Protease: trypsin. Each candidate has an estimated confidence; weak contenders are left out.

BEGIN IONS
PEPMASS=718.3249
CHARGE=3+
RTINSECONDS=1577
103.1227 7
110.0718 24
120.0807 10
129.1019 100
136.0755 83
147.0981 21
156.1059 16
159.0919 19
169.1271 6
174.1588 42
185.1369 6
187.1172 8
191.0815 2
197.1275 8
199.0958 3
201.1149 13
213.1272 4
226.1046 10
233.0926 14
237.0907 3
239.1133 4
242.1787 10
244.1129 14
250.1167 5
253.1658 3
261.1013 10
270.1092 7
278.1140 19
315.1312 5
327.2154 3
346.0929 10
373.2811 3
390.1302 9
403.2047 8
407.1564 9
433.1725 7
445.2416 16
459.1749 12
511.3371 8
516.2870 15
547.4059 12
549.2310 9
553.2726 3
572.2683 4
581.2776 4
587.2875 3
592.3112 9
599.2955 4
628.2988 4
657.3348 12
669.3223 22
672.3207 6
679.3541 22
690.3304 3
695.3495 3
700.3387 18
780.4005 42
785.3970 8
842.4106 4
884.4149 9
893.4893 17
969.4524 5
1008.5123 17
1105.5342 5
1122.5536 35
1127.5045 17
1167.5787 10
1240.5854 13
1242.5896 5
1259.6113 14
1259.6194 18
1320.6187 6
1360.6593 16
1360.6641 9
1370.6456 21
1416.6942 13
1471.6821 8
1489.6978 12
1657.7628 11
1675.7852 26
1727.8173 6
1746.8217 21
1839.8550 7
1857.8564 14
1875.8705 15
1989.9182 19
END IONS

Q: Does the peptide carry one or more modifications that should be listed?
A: No modifications to list.

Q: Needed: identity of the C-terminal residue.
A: R = arginine.

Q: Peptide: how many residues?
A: Residues: 17.

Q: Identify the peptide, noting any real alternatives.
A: YNEAWETHNDITYLNNR
Confidence: very strong

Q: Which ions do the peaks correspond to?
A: 403.2047 -> y3, 516.2870 -> y4, 679.3541 -> y5, 780.4005 -> y6, 893.4893 -> y7, 1008.5123 -> y8, 1122.5536 -> y9, 1259.6113 -> y10, 1360.6593 -> y11, 1489.6978 -> y12, 1675.7852 -> y13, 1746.8217 -> y14, 1875.8705 -> y15, 1989.9182 -> y16, 278.1140 -> b2, 407.1564 -> b3, 1105.5342 -> y9-NH3, 553.2726 -> y9-NH3 2+, 1242.5896 -> y10-NH3, 672.3207 -> y11-NH3 2+, 1471.6821 -> y12-H2O, 1657.7628 -> y13-H2O, 1857.8564 -> y15-H2O, 390.1302 -> b3-NH3, 250.1167 -> a2, 239.1133 -> int(TH), 315.1312 -> int(NEA), 110.0718 -> H immonium, 136.0755 -> Y immonium, 159.0919 -> W immonium